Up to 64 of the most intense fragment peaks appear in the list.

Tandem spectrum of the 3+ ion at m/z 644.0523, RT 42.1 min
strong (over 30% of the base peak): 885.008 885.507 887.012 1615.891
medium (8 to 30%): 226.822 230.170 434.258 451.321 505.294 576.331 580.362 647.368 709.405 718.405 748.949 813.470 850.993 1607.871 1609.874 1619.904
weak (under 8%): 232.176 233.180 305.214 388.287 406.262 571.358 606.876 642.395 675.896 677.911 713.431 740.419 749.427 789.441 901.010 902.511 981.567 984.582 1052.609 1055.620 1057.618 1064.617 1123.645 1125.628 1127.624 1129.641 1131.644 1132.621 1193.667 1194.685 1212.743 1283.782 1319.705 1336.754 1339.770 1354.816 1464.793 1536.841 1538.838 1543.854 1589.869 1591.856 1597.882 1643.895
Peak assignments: 305.214 -> cleaved tag | 406.262 -> a1 | 434.258 -> b1 | 451.321 -> y1 | 505.294 -> b2 | 571.358 -> y4^2+ | 576.331 -> b3 | 580.362 -> y2 | 606.876 -> y5^2+ | 642.395 -> y6^2+ | 647.368 -> b4 | 675.896 -> b8^2+ | 677.911 -> y7^2+ | 709.405 -> y3 | 713.431 -> y8^2+ | 718.405 -> b5 | 740.419 -> b9^2+ | 748.949 -> y9^2+ | 789.441 -> b6 | 1212.743 -> y5 | 1283.782 -> y6 | 1354.816 -> y7
Sequences that fit:
1) [TMTpro]-EAAAAAK[TMTpro]EEK[TMTpro]	99%
Modifications: a TMTpro tag on the N-terminus, a TMTpro tag on K7 and a TMTpro tag on K10
Chemical formula: C66[13C]21H147N15[15N]6O26
Theoretical neutral mass: 1929.1353 Da
Error: -0.1 ppm
Backbone bonds with an ion: 9 of 9
Source protein: Uncharacterized protein (Bd3296, Q6MI73)
Position in protein: 72-81
Precursor neutral mass: 1929.135 Da

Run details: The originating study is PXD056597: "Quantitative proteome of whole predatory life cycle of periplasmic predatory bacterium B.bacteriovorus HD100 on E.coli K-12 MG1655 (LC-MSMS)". Sample from Bdellovibrio bacteriovorus HD100. Digestion: trypsin. MS/MS acquired on Orbitrap Fusion Lumos.